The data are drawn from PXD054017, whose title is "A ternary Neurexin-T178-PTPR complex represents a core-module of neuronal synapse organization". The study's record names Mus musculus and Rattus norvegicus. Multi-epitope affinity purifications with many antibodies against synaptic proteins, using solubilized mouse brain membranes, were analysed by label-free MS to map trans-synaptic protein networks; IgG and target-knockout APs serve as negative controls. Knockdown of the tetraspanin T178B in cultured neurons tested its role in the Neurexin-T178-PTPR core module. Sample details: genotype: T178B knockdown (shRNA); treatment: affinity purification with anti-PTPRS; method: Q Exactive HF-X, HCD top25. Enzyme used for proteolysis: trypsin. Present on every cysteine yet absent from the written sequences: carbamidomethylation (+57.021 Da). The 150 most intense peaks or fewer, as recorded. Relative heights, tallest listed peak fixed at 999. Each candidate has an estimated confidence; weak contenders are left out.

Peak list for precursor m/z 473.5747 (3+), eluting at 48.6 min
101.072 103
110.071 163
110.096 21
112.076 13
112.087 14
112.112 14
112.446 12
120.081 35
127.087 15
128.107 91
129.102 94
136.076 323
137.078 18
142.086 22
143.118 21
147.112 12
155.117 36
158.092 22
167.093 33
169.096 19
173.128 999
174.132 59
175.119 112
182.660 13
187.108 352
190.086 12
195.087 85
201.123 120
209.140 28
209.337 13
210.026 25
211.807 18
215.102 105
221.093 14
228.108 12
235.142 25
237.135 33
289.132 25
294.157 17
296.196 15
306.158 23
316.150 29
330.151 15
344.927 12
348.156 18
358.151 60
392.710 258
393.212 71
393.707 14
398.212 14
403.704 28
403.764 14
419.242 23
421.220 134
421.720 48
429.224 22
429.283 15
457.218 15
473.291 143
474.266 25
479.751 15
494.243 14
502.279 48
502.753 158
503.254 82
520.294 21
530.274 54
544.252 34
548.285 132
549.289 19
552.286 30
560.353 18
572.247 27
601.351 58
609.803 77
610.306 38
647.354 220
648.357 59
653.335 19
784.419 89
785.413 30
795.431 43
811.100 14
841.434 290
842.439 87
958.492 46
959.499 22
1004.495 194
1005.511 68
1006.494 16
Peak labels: 173.13 (a2), 187.11 (internal VD-CO), 136.08 (Imm-Y), 841.43 (y7), 392.71 (y6 2+), 647.35 (y5), 1004.50 (y8), 110.07 (Imm-H), 502.75 (y8 2+), 421.22 (y7 2+), 548.29 (y4), 201.12 (b2), 175.12 (y1), 215.10 (internal VD), 784.42 (y6), 842.44 (y7 13C), 195.09 (internal GH), 503.25 (y8 2+ 13C), 609.80 (y10 2+), 393.21 (y6 2+ 13C), 358.15 (internal YGH), 174.13 (a2 13C), 648.36 (y5 13C), 530.27 (y4-H2O), 421.72 (y7 2+ 13C), 610.31 (y10 2+ 13C), 167.09 (internal GH-CO), 237.14 (internal HV), 552.29 (y9 2+), 316.15 (b3), 209.14 (internal HV-CO), 289.13 (y2-NH3), 419.24 (y3), 306.16 (y2), 158.09 (y1-NH3), 549.29 (y4 13C), 137.08 (Imm-Y 13C), 294.16 (internal GHV), 457.22 (internal VYGH), 221.09 (internal YG), 494.24 (y8-NH3 2+), 112.09 (Imm-R-NH3)
First choice: TVDVYGHVT[+27.9949]LMR
Chance of being right: 90%
Formula: C62H99N17O19S
Precursor error: -0.1 ppm
Intensity explained: 77%